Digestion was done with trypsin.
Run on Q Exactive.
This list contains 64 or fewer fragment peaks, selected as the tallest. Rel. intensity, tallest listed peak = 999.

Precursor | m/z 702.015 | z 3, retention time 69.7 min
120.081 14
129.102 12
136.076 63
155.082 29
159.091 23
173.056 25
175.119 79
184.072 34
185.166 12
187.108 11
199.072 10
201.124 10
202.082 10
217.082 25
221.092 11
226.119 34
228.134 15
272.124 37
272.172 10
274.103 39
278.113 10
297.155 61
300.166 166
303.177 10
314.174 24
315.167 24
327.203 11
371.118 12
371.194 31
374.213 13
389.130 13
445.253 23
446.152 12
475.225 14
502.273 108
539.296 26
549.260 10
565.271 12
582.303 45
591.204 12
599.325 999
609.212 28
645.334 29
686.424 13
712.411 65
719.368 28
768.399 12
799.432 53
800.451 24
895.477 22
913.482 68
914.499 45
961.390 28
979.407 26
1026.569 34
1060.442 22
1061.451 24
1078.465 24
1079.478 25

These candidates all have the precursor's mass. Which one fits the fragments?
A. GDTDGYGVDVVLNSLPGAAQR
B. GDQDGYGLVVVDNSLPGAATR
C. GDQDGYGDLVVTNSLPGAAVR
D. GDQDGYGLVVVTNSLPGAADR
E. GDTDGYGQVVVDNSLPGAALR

Option A. Matched b and y ions stand at 17 for A, 2 for B, 2 for C, 2 for D and 6 for E.

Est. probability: 0.99
Annotation: 136.076 -> immonium Y, 155.082 -> PG internal, 173.056 -> b2, 175.119 -> y1, 184.072 -> NS-H2O internal, 199.072 -> DT-H2O internal, 201.124 -> SL internal, 202.082 -> NS internal, 217.082 -> DT internal, 221.092 -> GY internal, 226.119 -> PGA internal, 228.134 -> LN internal, 272.124 -> GVD internal, 274.103 -> b3, 278.113 -> GYG internal, 297.155 -> PGAA internal, 300.166 -> y6²⁺, 303.177 -> y2, 314.174 -> VDV internal, 315.167 -> LNS internal, 327.203 -> VLN internal, 371.118 -> b4-H2O, 371.194 -> GVDV internal, 374.213 -> y3, 389.130 -> b4, 445.253 -> y4, 446.152 -> b5, 502.273 -> y5, 582.303 -> y6-NH3, 591.204 -> b6-H2O, 599.325 -> y6, 609.212 -> b6, 712.411 -> y7, 895.477 -> y9-H2O, 913.482 -> y9, 914.499 -> y9 isotope, 961.390 -> b10-H2O, 979.407 -> b10, 1026.569 -> y10, 1078.465 -> b11, 1079.478 -> b11 isotope